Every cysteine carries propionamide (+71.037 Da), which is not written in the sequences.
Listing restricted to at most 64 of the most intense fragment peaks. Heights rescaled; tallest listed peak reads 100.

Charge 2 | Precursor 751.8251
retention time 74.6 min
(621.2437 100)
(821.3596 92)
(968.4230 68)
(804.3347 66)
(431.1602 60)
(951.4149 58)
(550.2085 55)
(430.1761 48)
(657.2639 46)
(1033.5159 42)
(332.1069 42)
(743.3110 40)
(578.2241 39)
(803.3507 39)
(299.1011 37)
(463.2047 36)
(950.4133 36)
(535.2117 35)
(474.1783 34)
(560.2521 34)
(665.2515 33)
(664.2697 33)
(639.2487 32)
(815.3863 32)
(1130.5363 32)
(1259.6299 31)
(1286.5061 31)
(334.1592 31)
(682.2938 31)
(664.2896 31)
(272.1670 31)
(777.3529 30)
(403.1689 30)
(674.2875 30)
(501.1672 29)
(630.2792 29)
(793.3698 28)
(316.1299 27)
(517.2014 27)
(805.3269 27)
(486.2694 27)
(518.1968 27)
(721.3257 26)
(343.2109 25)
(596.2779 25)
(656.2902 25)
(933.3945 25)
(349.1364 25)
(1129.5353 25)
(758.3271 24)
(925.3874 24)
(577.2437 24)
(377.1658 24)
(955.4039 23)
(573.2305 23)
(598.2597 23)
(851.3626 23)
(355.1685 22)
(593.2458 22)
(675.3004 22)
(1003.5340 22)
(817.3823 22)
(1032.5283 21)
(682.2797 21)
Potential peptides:
1) TVACNNFFWENS 90%
PTMs: only the fixed ones; Elemental formula: C67H91N17O21S; Calculated monoisotopic mass: 1501.6296 Da; Explained intensity: 34%; From protein: Protein S100-A1 (S100A1, P23297); Position in protein: 83-94; Observed mass: 1501.636 Da; Residues whose order the peaks leave open: T1-N5, E10-S12
Labelled peaks:
mz,ion
332.1069,y3-NH3+
349.1364,y3+
517.2014,y4-H2O+
535.2117,y4+
550.2085,int(CNNF)
560.2521,b5+
657.2639,b6-NH3+
664.2697,y5-H2O+
665.2515,y5-NH3+
674.2875,b6+
682.2797,y5+
743.3110,precursor-NH3++
803.3507,b7-H2O+
804.3347,b7-NH3+
821.3596,b7+
925.3874,y7-H2O+
950.4133,b8-H2O+
968.4230,b8+

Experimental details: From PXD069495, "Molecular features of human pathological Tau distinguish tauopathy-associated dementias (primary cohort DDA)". The material is from Homo sapiens. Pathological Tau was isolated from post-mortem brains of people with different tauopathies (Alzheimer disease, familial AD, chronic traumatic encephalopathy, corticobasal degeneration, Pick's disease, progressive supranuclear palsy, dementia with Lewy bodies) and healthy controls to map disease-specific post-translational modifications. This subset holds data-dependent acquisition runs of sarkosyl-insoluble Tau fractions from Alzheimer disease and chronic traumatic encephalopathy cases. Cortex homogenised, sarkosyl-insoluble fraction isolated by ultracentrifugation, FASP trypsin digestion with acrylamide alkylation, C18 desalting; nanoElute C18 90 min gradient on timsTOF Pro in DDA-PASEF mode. Conditions of this sample: material: cerebral cortex; clinical group: chronic traumatic encephalopathy; extract: sarkosyl-insoluble fraction. The protease here was trypsin. Instrument | timsTOF Pro.